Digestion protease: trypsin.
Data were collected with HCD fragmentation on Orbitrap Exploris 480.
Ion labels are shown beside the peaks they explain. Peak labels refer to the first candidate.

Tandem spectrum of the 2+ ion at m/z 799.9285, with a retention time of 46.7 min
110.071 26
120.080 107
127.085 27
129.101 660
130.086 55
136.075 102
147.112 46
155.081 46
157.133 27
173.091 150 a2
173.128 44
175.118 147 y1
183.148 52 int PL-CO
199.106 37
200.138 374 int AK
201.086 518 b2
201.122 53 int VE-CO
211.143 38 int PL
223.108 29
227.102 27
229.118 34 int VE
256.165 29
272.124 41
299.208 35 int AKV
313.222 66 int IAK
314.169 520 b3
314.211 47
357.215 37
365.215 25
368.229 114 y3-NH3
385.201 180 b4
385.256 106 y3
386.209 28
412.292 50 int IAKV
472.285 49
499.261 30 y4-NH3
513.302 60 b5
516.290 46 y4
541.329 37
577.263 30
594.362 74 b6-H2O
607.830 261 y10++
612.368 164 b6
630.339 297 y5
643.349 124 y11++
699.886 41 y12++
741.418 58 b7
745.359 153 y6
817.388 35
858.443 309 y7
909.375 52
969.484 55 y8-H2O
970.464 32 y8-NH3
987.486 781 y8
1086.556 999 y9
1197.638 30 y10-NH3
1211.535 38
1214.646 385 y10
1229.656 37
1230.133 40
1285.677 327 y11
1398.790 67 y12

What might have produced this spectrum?
#1 AEIAKVELDNMPLR: 99%

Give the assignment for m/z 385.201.
m/z 385.201 corresponds to b4, i.e. the first 4 residues (AEIA), charge 1+.

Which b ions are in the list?
b2, b3, b4, b5, b6 and b7.

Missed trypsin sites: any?
Missed sites: 1, after K5.

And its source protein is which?
Non-POU domain-containing octamer-binding protein (NONO, Q15233), residues 122 to 135.